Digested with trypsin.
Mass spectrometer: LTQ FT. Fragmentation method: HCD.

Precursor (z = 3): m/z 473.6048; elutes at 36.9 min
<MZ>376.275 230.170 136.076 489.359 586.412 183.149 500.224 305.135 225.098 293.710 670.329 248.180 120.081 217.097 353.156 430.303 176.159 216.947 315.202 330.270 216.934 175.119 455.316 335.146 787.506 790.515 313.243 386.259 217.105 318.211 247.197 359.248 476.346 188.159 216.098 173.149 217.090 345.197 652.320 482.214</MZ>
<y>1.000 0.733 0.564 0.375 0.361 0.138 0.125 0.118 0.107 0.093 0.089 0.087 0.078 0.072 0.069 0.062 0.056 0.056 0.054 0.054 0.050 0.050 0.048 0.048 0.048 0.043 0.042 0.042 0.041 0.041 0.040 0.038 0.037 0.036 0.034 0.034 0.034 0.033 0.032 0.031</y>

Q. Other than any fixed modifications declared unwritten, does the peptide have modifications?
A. Yep: a TMT 6/10/11-plex tag on K10.

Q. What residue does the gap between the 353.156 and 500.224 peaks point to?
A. It works out to 147.068, which fits phenylalanine (F) (residue mass 147.068).

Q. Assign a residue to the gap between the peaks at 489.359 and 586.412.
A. The separation is 97.053, consistent with proline (P) at residue mass 97.053.

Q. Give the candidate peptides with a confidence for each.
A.
1) HSQFIGYPIK[+229.1629] - 0.99

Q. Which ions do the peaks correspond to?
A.
mz,ion
120.081,immonium F
136.076,immonium Y
216.098,int(SQ)
225.098,b2
230.170,intact tag
293.710,y3++
335.146,b3-H2O
353.156,b3
359.248,y1-NH3
376.275,y1
482.214,b4-H2O
489.359,y2
500.224,b4
586.412,y3
652.320,b6-H2O
670.329,b6

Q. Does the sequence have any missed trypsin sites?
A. Count: 0.